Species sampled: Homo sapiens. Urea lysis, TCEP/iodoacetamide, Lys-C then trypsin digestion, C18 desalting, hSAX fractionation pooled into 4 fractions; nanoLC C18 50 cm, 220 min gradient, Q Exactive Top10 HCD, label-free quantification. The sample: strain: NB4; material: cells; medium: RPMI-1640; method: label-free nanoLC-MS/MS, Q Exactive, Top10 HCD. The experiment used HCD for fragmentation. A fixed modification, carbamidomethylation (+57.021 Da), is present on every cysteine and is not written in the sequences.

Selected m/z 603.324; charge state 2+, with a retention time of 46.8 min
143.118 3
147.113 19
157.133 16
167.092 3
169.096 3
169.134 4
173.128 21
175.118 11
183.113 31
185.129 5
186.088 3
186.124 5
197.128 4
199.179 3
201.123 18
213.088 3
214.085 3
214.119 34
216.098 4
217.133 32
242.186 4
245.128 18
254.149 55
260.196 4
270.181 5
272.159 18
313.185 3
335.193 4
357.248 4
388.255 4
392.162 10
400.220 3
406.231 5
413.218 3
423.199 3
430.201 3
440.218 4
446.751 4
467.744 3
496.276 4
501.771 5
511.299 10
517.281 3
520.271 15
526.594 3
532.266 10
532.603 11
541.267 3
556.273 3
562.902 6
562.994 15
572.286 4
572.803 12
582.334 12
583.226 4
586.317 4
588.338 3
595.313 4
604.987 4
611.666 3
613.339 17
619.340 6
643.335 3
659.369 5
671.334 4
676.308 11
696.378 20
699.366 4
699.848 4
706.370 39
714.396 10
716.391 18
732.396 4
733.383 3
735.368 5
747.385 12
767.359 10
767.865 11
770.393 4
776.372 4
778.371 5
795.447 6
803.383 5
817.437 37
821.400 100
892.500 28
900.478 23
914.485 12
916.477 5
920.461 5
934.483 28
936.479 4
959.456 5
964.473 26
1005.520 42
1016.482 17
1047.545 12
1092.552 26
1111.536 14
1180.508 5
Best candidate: LSAIDSVNATSK [99%]
Protein's organism: Homo sapiens; Precursor neutral mass: 1204.633 Da; Residues the ladder does not order: T10-S11
Peak identities:
147.11,y(1)
335.19,y(3)
406.23,y(4)
520.27,y(5)
619.34,y(6)
706.37,y(7)
821.40,y(8)
934.48,y(9)
467.74,y(9)^2
1005.52,y(10)
1092.55,y(11)
201.12,b(2)
272.16,b(3)
803.38,y(8)-H2O
916.48,y(9)-H2O
183.11,b(2)-H2O
254.15,b(3)-H2O
173.13,a(2)